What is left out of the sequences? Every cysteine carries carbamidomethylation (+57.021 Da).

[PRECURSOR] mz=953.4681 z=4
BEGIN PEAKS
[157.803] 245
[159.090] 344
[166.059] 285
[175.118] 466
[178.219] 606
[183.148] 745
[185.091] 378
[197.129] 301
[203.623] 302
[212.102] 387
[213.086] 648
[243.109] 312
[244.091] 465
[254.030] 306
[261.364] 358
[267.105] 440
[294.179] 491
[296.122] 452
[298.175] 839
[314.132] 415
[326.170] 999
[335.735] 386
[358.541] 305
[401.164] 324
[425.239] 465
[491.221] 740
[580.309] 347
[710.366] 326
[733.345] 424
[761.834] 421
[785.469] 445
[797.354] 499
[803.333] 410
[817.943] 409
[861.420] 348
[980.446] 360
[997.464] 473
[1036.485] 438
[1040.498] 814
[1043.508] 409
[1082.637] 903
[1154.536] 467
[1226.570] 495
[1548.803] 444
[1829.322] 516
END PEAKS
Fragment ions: 326.170 (a3); 1040.498 (y8); 491.221 (b4); 997.464 (b8); 1154.536 (y9); 175.118 (y1); 1548.803 (y13); 733.345 (b6); 980.446 (b8-NH3); 580.309 (y4); 197.129 (a2)
Rank 1: [Gln->pyro-Glu]-QLEHIEYTPAPDIIHEGAGHAPIIANPEYAEYLR
Conf.: uncertain, 60%
Precursor neutral mass: 3809.843 Da

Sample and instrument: Sampled organism(s): Flavobacterium johnsoniae UW101. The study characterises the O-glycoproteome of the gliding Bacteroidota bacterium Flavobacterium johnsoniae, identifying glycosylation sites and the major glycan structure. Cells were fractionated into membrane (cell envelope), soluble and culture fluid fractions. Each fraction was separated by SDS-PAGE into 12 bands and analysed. The sample: strain: UW101; material: soluble fraction; extract: SDS-PAGE gel bands, trypsin digest. Enzyme used for proteolysis: trypsin. The instrument in this experiment was Orbitrap Fusion Lumos.